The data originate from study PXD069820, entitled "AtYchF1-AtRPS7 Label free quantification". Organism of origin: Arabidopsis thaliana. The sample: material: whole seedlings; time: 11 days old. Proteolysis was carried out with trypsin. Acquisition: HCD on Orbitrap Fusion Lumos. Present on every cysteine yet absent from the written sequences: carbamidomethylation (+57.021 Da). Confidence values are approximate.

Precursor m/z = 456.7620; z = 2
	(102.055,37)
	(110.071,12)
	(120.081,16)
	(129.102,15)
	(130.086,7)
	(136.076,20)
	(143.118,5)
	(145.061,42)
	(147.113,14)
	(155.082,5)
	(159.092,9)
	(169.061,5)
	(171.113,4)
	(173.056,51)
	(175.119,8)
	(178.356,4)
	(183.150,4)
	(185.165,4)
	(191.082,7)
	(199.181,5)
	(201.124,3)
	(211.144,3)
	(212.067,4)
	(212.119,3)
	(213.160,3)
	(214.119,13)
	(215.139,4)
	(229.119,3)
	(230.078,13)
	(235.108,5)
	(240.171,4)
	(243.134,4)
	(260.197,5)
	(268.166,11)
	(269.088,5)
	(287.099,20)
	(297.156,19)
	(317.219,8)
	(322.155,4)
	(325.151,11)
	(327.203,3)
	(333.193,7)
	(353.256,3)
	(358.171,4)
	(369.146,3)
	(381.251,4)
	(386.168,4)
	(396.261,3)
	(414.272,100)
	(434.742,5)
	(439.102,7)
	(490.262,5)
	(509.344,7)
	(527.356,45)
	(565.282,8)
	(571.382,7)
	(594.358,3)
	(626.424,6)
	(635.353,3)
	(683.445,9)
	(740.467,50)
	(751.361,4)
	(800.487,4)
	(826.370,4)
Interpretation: [Carbamyl]-EGGVLPGIK
Confidence in the match: highly likely, 90%
Not ruled out: none
Mass error: +2.0 ppm
Explained intensity: 70%
Order taken from the database: none
Peak assignments: y4 = 414.27; b1 = 173.06; y8 = 740.47; y5 = 527.36; a1 = 145.06; imm(E) = 102.06; b3 = 287.10; y1-H2O = 129.10; y1 = 147.11; int(GGV) = 214.12; b2 = 230.08; int(LPG) = 268.17; y7 = 683.45; y3 = 317.22; y1-NH3 = 130.09; y6 = 626.42; int(PG) = 155.08; y2 = 260.20; b3-H2O = 269.09; int(GI-CO) = 143.12; b4 = 386.17; int(LPGI) = 381.25; b2-H2O = 212.07; int(GI) = 171.11; a4 = 358.17; int(VL-CO) = 185.17; int(LP-CO) = 183.15; int(GGVL) = 327.20; y4-H2O = 396.26; int(LP) = 211.14; int(VL) = 213.16